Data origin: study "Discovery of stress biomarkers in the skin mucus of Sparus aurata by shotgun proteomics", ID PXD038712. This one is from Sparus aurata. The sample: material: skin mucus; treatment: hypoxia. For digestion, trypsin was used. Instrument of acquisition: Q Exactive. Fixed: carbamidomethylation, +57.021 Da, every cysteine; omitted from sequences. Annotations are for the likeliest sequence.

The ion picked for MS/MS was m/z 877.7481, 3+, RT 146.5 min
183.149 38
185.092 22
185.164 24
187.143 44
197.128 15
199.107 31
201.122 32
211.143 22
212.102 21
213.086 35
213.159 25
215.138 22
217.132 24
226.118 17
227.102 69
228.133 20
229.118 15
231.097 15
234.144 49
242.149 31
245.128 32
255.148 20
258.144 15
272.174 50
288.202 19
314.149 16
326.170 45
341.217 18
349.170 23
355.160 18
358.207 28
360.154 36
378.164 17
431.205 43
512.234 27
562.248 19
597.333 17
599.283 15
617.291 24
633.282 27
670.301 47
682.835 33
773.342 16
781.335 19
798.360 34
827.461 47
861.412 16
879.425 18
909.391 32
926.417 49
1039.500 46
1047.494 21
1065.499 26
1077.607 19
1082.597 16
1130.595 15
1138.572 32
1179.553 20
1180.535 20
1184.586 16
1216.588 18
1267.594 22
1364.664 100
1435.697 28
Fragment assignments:
234.144 → y2 +SK
349.170 → y3 +D
512.234 → y4 +Y
670.301 → y6 +SA
798.360 → y7 +Q
926.417 → y8 +Q
1039.500 → y9 +I
1138.572 → y10 +V
1364.664 → y12 +PE
682.835 → y12²⁺
1435.697 → y13 +A
231.097 → b2 +ET
378.164 → b3 +F
879.425 → b8
1065.499 → b9 +W
781.335 → y7-NH3
909.391 → y8-NH3
213.086 → b2-H2O
360.154 → b3-H2O
617.291 → b6-H2O
861.412 → b8-H2O
1047.494 → b9-H2O
185.164 → internal-VI-CO
199.107 → internal-TP
201.122 → internal-EV-CO
213.159 → internal-VI
217.132 → internal-PF-CO
227.102 → internal-PE
229.118 → internal-EV
242.149 → internal-IQ
245.128 → internal-PF
258.144 → internal-VGT
326.170 → internal-PEV
341.217 → internal-VIQ
431.205 → internal-PFW
562.248 → internal-PFWM
633.282 → internal-PFWMA
Possible identities:
1) ETFVGTPFWMAPEVIQQSAYDSK (strong)
Molecular formula: C121H175N27O37S; Calculated mass: 2630.2363 Da; Precursor error: -5.2 ppm; Protein's organism: Sparus aurata; Order not fixed by the main ion series: E1-T2, V4-F8, P12-E13, S18-A19, S22-K23